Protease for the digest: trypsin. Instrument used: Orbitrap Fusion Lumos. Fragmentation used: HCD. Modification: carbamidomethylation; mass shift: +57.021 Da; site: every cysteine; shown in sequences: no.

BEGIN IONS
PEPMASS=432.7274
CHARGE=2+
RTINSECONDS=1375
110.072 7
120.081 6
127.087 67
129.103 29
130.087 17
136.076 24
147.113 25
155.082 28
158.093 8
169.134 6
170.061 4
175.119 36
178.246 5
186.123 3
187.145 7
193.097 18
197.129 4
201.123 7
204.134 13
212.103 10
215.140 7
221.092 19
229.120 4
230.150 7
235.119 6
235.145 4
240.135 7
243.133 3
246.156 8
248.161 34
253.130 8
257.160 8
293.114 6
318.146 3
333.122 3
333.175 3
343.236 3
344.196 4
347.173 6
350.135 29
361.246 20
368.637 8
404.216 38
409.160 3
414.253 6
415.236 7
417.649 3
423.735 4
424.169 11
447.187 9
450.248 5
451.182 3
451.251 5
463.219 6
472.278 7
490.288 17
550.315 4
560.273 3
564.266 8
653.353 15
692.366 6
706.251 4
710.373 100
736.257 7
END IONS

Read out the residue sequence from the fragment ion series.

The precursor m/z of 432.7274 at charge 2+ translates to a neutral mass of 863.440 Da.

y fragments, read from the C-terminus, starting with one water and one proton (19.018):
y1 147.113: +128.095 = K
y2 248.161: +101.048 = T
y3 361.246: +113.085 = L/I
y4 490.288: +129.042 = E
y5 653.353: +163.065 = Y
y6 710.373: +57.020 = G
MH+ - last y ion: 154.07 = a gap that could be G + P

From the N-terminus, the b series, with one proton (1.007) as its origin:
b2 155.082: +154.075 = a gap that could be G + P
b3 212.103: +57.021 = G

Partial sequence: <gap 154.075>GYELTK. Each L may be isoleucine.

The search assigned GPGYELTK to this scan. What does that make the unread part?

The gap of 154.075 is GP, calculated 154.074.
Calculated mass 863.439 Da; observed 863.440 Da.

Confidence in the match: very strong
Fragment matches: 127.087: a2, 129.103: y1-H2O, 130.087: y1-NH3, 136.076: immonium Y, 147.113: y1, 155.082: b2, 187.145: LT-CO internal, 193.097: GY-CO internal, 197.129: LT-H2O internal, 212.103: b3, 215.140: LT internal, 221.092: GY internal, 230.150: y2-H2O, 243.133: EL internal, 248.161: y2, 293.114: YE internal, 318.146: PGY internal, 343.236: y3-H2O, 347.173: y6-NH3++, 350.135: GYE internal, 361.246: y3, 404.216: y7++, 447.187: PGYE internal, 463.219: GYEL internal, 472.278: y4-H2O, 490.288: y4, 560.273: PGYEL internal, 653.353: y5, 692.366: y6-H2O, 710.373: y6